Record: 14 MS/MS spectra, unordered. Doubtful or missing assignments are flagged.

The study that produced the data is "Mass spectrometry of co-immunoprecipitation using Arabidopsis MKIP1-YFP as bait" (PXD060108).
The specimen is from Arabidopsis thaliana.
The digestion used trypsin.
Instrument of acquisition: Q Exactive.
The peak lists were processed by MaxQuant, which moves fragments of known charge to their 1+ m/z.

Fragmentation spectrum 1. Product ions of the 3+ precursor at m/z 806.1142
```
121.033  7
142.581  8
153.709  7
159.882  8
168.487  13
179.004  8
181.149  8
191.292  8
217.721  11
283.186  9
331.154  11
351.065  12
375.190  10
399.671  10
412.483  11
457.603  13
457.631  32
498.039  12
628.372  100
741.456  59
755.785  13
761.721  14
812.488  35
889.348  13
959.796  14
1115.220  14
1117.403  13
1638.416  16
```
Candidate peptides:
1) VNSAGVMPIIFSTSSLALPATLAR	toss-up
Observed mass: 2415.321 Da
Peak assignments:
```
121.033  7 "n/a"
142.581  8 "n/a"
153.709  7 "n/a"
159.882  8 "n/a"
168.487  13 "n/a"
179.004  8 "n/a"
181.149  8 "n/a"
191.292  8 "n/a"
217.721  11 "n/a"
283.186  9 "n/a"
331.154  11 "n/a"
351.065  12 "n/a"
375.190  10 "n/a"
399.671  10 "n/a"
412.483  11 "n/a"
457.603  13 "n/a"
457.631  32 "n/a"
498.039  12 "n/a"
628.372  100 "y6"
741.456  59 "y7"
755.785  13 "n/a"
761.721  14 "n/a"
812.488  35 "y8"
889.348  13 "n/a"
959.796  14 "n/a"
1115.220  14 "n/a"
1117.403  13 "n/a"
1638.416  16 "n/a"
```

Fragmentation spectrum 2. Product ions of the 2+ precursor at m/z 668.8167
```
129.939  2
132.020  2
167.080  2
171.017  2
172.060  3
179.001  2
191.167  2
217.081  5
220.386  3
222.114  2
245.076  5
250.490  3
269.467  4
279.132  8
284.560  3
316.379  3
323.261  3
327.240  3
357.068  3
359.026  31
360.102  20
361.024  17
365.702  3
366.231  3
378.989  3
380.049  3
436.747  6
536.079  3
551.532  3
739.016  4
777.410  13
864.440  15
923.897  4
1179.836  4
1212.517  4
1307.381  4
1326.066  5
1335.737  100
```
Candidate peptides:
1) DEDISPFTAVDK	very likely
Formula: C58H89N13O23
Error: -0.4 ppm
Explained intensity: 19%
Bonds covered: 4 of 11
Observed mass: 1335.619 Da
Peak assignments:
```
129.939  2 "n/a"
132.020  2 "n/a"
167.080  2 "n/a"
171.017  2 "n/a"
172.060  3 "n/a"
179.001  2 "n/a"
191.167  2 "n/a"
217.081  5 "a2"
220.386  3 "n/a"
222.114  2 "n/a"
245.076  5 "b2"
250.490  3 "n/a"
269.467  4 "n/a"
279.132  8 "n/a"
284.560  3 "n/a"
316.379  3 "n/a"
323.261  3 "n/a"
327.240  3 "n/a"
357.068  3 "n/a"
359.026  31 "n/a"
360.102  20 "b3"
361.024  17 "n/a"
365.702  3 "n/a"
366.231  3 "n/a"
378.989  3 "n/a"
380.049  3 "n/a"
436.747  6 "n/a"
536.079  3 "n/a"
551.532  3 "n/a"
739.016  4 "n/a"
777.410  13 "y7"
864.440  15 "y8"
923.897  4 "n/a"
1179.836  4 "n/a"
1212.517  4 "n/a"
1307.381  4 "n/a"
1326.066  5 "n/a"
1335.737  100 "n/a"
```

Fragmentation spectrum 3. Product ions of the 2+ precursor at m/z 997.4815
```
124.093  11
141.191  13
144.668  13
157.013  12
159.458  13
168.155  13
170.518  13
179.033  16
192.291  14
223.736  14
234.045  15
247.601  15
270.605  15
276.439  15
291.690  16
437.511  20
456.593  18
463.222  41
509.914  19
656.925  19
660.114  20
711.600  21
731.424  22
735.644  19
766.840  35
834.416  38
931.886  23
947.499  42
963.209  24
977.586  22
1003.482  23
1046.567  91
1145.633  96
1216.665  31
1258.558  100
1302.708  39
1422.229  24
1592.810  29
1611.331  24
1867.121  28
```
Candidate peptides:
1) SENASSSDAVVISQEITEK	very likely
Formula: C81H136N22O36
Error: -0.2 ppm
Explained intensity: 28%
Bonds covered: 5 of 18
Source protein: Probable disease resistance protein At5g45510 (At5g45510, Q8VZC7)
Species: Arabidopsis thaliana
Observed mass: 1992.948 Da
Peak assignments:
```
124.093  11 "n/a"
141.191  13 "n/a"
144.668  13 "n/a"
157.013  12 "n/a"
159.458  13 "n/a"
168.155  13 "n/a"
170.518  13 "n/a"
179.033  16 "n/a"
192.291  14 "n/a"
223.736  14 "n/a"
234.045  15 "n/a"
247.601  15 "n/a"
270.605  15 "n/a"
276.439  15 "n/a"
291.690  16 "n/a"
437.511  20 "n/a"
456.593  18 "n/a"
463.222  41 "n/a"
509.914  19 "n/a"
656.925  19 "n/a"
660.114  20 "n/a"
711.600  21 "n/a"
731.424  22 "n/a"
735.644  19 "n/a"
766.840  35 "n/a"
834.416  38 "y7"
931.886  23 "n/a"
947.499  42 "y8"
963.209  24 "n/a"
977.586  22 "n/a"
1003.482  23 "n/a"
1046.567  91 "y9"
1145.633  96 "y10"
1216.665  31 "y11"
1258.558  100 "n/a"
1302.708  39 "n/a"
1422.229  24 "n/a"
1592.810  29 "n/a"
1611.331  24 "n/a"
1867.121  28 "n/a"
```

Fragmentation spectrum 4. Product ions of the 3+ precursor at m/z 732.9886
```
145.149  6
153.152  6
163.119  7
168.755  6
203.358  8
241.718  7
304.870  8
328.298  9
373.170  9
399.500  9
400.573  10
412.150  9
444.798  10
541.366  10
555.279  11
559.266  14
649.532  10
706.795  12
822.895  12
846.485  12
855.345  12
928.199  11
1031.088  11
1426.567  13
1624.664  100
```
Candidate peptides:
1) LGSDVTPDNASEEEGHPDAEK	toss-up
Observed mass: 2195.944 Da
Peak assignments:
```
145.149  6 "n/a"
153.152  6 "n/a"
163.119  7 "n/a"
168.755  6 "n/a"
203.358  8 "n/a"
241.718  7 "n/a"
304.870  8 "n/a"
328.298  9 "n/a"
373.170  9 "b4"
399.500  9 "n/a"
400.573  10 "n/a"
412.150  9 "n/a"
444.798  10 "n/a"
541.366  10 "n/a"
555.279  11 "b6-18"
559.266  14 "y5"
649.532  10 "n/a"
706.795  12 "y13^2"
822.895  12 "n/a"
846.485  12 "n/a"
855.345  12 "n/a"
928.199  11 "n/a"
1031.088  11 "n/a"
1426.567  13 "n/a"
1624.664  100 "y15"
```

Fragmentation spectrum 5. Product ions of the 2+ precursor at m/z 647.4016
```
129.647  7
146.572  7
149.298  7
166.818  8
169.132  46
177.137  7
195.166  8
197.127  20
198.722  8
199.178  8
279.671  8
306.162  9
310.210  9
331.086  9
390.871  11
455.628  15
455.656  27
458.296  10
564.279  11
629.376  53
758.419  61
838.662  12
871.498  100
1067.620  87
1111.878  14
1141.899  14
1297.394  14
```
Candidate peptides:
1) LLPVLEPILMR	near certain
Formula: C61H108N14O14S
Error: -0.3 ppm
Explained intensity: 65%
Bonds covered: 4 of 10
Observed mass: 1292.789 Da
Peak assignments:
```
129.647  7 "n/a"
146.572  7 "n/a"
149.298  7 "n/a"
166.818  8 "n/a"
169.132  46 "internal PV-28"
177.137  7 "n/a"
195.166  8 "n/a"
197.127  20 "internal PV"
198.722  8 "n/a"
199.178  8 "a2"
279.671  8 "n/a"
306.162  9 "n/a"
310.210  9 "internal LPV"
331.086  9 "n/a"
390.871  11 "n/a"
455.628  15 "n/a"
455.656  27 "n/a"
458.296  10 "n/a"
564.279  11 "n/a"
629.376  53 "y5"
758.419  61 "y6"
838.662  12 "n/a"
871.498  100 "y7"
1067.620  87 "y9"
1111.878  14 "n/a"
1141.899  14 "n/a"
1297.394  14 "n/a"
```

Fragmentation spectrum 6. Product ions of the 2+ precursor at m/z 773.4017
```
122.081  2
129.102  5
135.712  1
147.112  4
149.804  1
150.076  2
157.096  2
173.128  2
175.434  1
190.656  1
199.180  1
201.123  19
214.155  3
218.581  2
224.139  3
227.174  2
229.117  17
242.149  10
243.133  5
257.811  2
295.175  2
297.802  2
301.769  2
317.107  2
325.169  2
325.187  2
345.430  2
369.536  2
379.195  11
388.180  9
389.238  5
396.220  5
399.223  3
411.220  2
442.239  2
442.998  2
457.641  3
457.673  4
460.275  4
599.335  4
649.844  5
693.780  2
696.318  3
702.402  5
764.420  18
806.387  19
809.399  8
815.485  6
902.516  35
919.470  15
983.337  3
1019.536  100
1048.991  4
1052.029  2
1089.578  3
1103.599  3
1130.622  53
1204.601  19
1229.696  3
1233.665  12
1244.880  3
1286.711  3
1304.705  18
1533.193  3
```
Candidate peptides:
1) GSDGVDLSLLEALEK	near certain
Formula: C66H112N16O26
Error: -2.9 ppm
Explained intensity: 25%
Bonds covered: 9 of 14
Observed mass: 1544.789 Da
Peak assignments:
```
122.081  2 "n/a"
129.102  5 "y1-18"
135.712  1 "n/a"
147.112  4 "y1"
149.804  1 "n/a"
150.076  2 "n/a"
157.096  2 "n/a"
173.128  2 "n/a"
175.434  1 "n/a"
190.656  1 "n/a"
199.180  1 "n/a"
201.123  19 "n/a"
214.155  3 "n/a"
218.581  2 "n/a"
224.139  3 "n/a"
227.174  2 "n/a"
229.117  17 "n/a"
242.149  10 "n/a"
243.133  5 "n/a"
257.811  2 "n/a"
295.175  2 "n/a"
297.802  2 "n/a"
301.769  2 "n/a"
317.107  2 "b4"
325.169  2 "n/a"
325.187  2 "n/a"
345.430  2 "n/a"
369.536  2 "n/a"
379.195  11 "n/a"
388.180  9 "n/a"
389.238  5 "y3"
396.220  5 "n/a"
399.223  3 "n/a"
411.220  2 "n/a"
442.239  2 "n/a"
442.998  2 "n/a"
457.641  3 "n/a"
457.673  4 "n/a"
460.275  4 "y4"
599.335  4 "n/a"
649.844  5 "n/a"
693.780  2 "n/a"
696.318  3 "n/a"
702.402  5 "y6"
764.420  18 "n/a"
806.387  19 "n/a"
809.399  8 "n/a"
815.485  6 "y7"
902.516  35 "y8"
919.470  15 "n/a"
983.337  3 "n/a"
1019.536  100 "n/a"
1048.991  4 "n/a"
1052.029  2 "n/a"
1089.578  3 "n/a"
1103.599  3 "n/a"
1130.622  53 "y10"
1204.601  19 "n/a"
1229.696  3 "y11"
1233.665  12 "n/a"
1244.880  3 "n/a"
1286.711  3 "y12"
1304.705  18 "n/a"
1533.193  3 "n/a"
```

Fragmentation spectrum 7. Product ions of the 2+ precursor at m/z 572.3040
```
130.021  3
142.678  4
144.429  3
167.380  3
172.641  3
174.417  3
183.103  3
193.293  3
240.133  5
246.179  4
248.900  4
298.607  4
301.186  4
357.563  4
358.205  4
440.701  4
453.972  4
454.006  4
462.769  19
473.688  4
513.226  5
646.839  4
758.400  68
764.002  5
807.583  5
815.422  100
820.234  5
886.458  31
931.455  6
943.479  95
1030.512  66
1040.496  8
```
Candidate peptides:
1) LSGAGPSNVDVK	near certain
Formula: C48H82N14O18
Error: +0.3 ppm
Explained intensity: 77%
Bonds covered: 6 of 11
Observed mass: 1142.593 Da
Peak assignments:
```
130.021  3 "n/a"
142.678  4 "n/a"
144.429  3 "n/a"
167.380  3 "n/a"
172.641  3 "n/a"
174.417  3 "n/a"
183.103  3 "n/a"
193.293  3 "n/a"
240.133  5 "b3-18"
246.179  4 "y2"
248.900  4 "n/a"
298.607  4 "n/a"
301.186  4 "n/a"
357.563  4 "n/a"
358.205  4 "n/a"
440.701  4 "n/a"
453.972  4 "n/a"
454.006  4 "n/a"
462.769  19 "n/a"
473.688  4 "n/a"
513.226  5 "internal PSNVD"
646.839  4 "n/a"
758.400  68 "y7"
764.002  5 "n/a"
807.583  5 "n/a"
815.422  100 "y8"
820.234  5 "n/a"
886.458  31 "y9"
931.455  6 "n/a"
943.479  95 "y10"
1030.512  66 "y11"
1040.496  8 "n/a"
```

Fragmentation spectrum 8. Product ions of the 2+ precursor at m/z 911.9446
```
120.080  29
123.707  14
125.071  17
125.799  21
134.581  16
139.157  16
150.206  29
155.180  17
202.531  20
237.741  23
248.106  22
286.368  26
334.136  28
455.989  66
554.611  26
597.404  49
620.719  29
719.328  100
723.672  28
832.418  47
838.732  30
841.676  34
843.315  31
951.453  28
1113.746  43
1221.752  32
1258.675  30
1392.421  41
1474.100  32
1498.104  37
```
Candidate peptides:
1) DAFSDLQTLISLDDNR	toss-up
Observed mass: 1821.875 Da
Peak assignments:
```
120.080  29 "imm(F)"
123.707  14 "n/a"
125.071  17 "n/a"
125.799  21 "n/a"
134.581  16 "n/a"
139.157  16 "n/a"
150.206  29 "n/a"
155.180  17 "n/a"
202.531  20 "n/a"
237.741  23 "n/a"
248.106  22 "n/a"
286.368  26 "n/a"
334.136  28 "b3"
455.989  66 "n/a"
554.611  26 "n/a"
597.404  49 "n/a"
620.719  29 "n/a"
719.328  100 "y6"
723.672  28 "n/a"
832.418  47 "y7"
838.732  30 "n/a"
841.676  34 "n/a"
843.315  31 "n/a"
951.453  28 "n/a"
1113.746  43 "n/a"
1221.752  32 "n/a"
1258.675  30 "n/a"
1392.421  41 "n/a"
1474.100  32 "n/a"
1498.104  37 "n/a"
```

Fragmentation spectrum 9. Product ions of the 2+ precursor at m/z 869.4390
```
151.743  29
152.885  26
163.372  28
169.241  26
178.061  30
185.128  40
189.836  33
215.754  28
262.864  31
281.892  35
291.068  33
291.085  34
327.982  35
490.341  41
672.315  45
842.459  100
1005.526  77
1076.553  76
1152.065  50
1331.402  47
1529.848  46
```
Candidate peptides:
1) ALANEYAYPDISSVPK	very likely
Formula: C79H120N18O26
Error: +0.8 ppm
Explained intensity: 33%
Bonds covered: 4 of 15
Observed mass: 1736.863 Da
Peak assignments:
```
151.743  29 "n/a"
152.885  26 "n/a"
163.372  28 "n/a"
169.241  26 "n/a"
178.061  30 "n/a"
185.128  40 "b2"
189.836  33 "n/a"
215.754  28 "n/a"
262.864  31 "n/a"
281.892  35 "n/a"
291.068  33 "n/a"
291.085  34 "n/a"
327.982  35 "n/a"
490.341  41 "n/a"
672.315  45 "n/a"
842.459  100 "y8"
1005.526  77 "y9"
1076.553  76 "y10"
1152.065  50 "n/a"
1331.402  47 "n/a"
1529.848  46 "n/a"
```

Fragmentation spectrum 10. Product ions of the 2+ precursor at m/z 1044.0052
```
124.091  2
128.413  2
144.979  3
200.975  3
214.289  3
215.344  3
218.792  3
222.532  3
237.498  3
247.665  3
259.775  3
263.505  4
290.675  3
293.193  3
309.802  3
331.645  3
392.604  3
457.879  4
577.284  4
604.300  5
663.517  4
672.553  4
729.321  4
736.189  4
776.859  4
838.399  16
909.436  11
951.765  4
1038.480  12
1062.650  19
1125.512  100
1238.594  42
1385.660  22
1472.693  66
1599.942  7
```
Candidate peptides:
1) ASLNTQSFISEASFQETAR	very likely
Formula: C89H139N25O33
Error: -0.4 ppm
Explained intensity: 72%
Bonds covered: 8 of 18
Source protein: DNA-directed RNA polymerase subunit beta'' (rpoC2, P56764)
Species: Arabidopsis thaliana
Observed mass: 2085.996 Da
Peak assignments:
```
124.091  2 "n/a"
128.413  2 "n/a"
144.979  3 "n/a"
200.975  3 "n/a"
214.289  3 "n/a"
215.344  3 "n/a"
218.792  3 "n/a"
222.532  3 "n/a"
237.498  3 "n/a"
247.665  3 "n/a"
259.775  3 "n/a"
263.505  4 "n/a"
290.675  3 "n/a"
293.193  3 "n/a"
309.802  3 "n/a"
331.645  3 "n/a"
392.604  3 "n/a"
457.879  4 "n/a"
577.284  4 "n/a"
604.300  5 "y5"
663.517  4 "n/a"
672.553  4 "n/a"
729.321  4 "n/a"
736.189  4 "n/a"
776.859  4 "n/a"
838.399  16 "y7"
909.436  11 "y8"
951.765  4 "n/a"
1038.480  12 "y9"
1062.650  19 "n/a"
1125.512  100 "y10"
1238.594  42 "y11"
1385.660  22 "y12"
1472.693  66 "y13"
1599.942  7 "n/a"
```

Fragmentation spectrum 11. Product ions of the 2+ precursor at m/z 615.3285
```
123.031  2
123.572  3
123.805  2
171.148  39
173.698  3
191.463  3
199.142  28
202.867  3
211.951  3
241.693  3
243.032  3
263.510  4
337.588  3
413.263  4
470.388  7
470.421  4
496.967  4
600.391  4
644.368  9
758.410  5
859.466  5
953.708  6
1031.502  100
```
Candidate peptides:
1) VVGSENGAQLQK	very likely
Formula: C51H88N16O19
Error: +1.0 ppm
Explained intensity: 73%
Bonds covered: 3 of 11
Observed mass: 1228.642 Da
Peak assignments:
```
123.031  2 "n/a"
123.572  3 "n/a"
123.805  2 "n/a"
171.148  39 "a2"
173.698  3 "n/a"
191.463  3 "n/a"
199.142  28 "b2"
202.867  3 "n/a"
211.951  3 "n/a"
241.693  3 "n/a"
243.032  3 "n/a"
263.510  4 "n/a"
337.588  3 "n/a"
413.263  4 "n/a"
470.388  7 "n/a"
470.421  4 "n/a"
496.967  4 "n/a"
600.391  4 "n/a"
644.368  9 "y6"
758.410  5 "y7"
859.466  5 "n/a"
953.708  6 "n/a"
1031.502  100 "y10"
```

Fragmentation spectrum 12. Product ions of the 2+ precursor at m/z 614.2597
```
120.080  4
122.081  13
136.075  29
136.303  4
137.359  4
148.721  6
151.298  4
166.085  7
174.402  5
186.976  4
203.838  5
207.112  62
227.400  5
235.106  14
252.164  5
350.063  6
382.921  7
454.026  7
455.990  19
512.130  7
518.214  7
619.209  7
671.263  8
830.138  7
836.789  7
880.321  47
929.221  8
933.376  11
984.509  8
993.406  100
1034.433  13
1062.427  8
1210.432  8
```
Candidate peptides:
1) SFSEESGEAER	toss-up
Observed mass: 1226.505 Da
Peak assignments:
```
120.080  4 "imm(F)"
122.081  13 "n/a"
136.075  29 "n/a"
136.303  4 "n/a"
137.359  4 "n/a"
148.721  6 "n/a"
151.298  4 "n/a"
166.085  7 "n/a"
174.402  5 "n/a"
186.976  4 "n/a"
203.838  5 "n/a"
207.112  62 "a2"
227.400  5 "n/a"
235.106  14 "b2"
252.164  5 "n/a"
350.063  6 "n/a"
382.921  7 "n/a"
454.026  7 "n/a"
455.990  19 "n/a"
512.130  7 "n/a"
518.214  7 "n/a"
619.209  7 "n/a"
671.263  8 "n/a"
830.138  7 "n/a"
836.789  7 "n/a"
880.321  47 "n/a"
929.221  8 "n/a"
933.376  11 "n/a"
984.509  8 "n/a"
993.406  100 "y9"
1034.433  13 "n/a"
1062.427  8 "n/a"
1210.432  8 "n/a"
```

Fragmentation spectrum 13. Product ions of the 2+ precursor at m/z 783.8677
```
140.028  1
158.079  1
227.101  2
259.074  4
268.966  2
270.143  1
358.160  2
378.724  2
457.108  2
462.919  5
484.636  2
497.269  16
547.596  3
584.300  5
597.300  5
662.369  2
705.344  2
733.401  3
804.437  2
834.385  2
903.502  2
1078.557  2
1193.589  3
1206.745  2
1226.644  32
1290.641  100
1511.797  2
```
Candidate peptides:
1) EM[+15.9949]PPEYAAVM[+15.9949]IQR	very likely
Formula: C67H107N17O22S2
Error: -0.6 ppm
Explained intensity: 75%
Bonds covered: 5 of 12
Observed mass: 1565.721 Da
Peak assignments:
```
140.028  1 "n/a"
158.079  1 "n/a"
227.101  2 "internal PE"
259.074  4 "b2-18"
268.966  2 "n/a"
270.143  1 "n/a"
358.160  2 "n/a"
378.724  2 "n/a"
457.108  2 "n/a"
462.919  5 "n/a"
484.636  2 "n/a"
497.269  16 "n/a"
547.596  3 "n/a"
584.300  5 "n/a"
597.300  5 "y10^2"
662.369  2 "y5"
705.344  2 "n/a"
733.401  3 "y6"
804.437  2 "y7"
834.385  2 "n/a"
903.502  2 "y8-64"
1078.557  2 "n/a"
1193.589  3 "y10"
1206.745  2 "n/a"
1226.644  32 "y11-64"
1290.641  100 "y11"
1511.797  2 "n/a"
```

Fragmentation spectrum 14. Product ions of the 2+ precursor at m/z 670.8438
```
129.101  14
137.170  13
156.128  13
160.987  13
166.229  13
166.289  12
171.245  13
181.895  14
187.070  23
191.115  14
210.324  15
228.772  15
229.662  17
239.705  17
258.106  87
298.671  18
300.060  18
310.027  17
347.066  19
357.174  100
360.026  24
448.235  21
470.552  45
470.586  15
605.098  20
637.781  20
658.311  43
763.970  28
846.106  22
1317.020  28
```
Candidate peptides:
1) DAAVVQVASSEHK	very likely
Formula: C56H93N17O21
Error: -0.1 ppm
Explained intensity: 37%
Bonds covered: 4 of 12
Observed mass: 1339.673 Da
Peak assignments:
```
129.101  14 "y1-18"
137.170  13 "n/a"
156.128  13 "n/a"
160.987  13 "n/a"
166.229  13 "n/a"
166.289  12 "n/a"
171.245  13 "n/a"
181.895  14 "n/a"
187.070  23 "b2"
191.115  14 "n/a"
210.324  15 "n/a"
228.772  15 "n/a"
229.662  17 "n/a"
239.705  17 "n/a"
258.106  87 "b3"
298.671  18 "n/a"
300.060  18 "n/a"
310.027  17 "n/a"
347.066  19 "n/a"
357.174  100 "b4"
360.026  24 "n/a"
448.235  21 "n/a"
470.552  45 "n/a"
470.586  15 "n/a"
605.098  20 "n/a"
637.781  20 "n/a"
658.311  43 "y6"
763.970  28 "n/a"
846.106  22 "n/a"
1317.020  28 "n/a"
```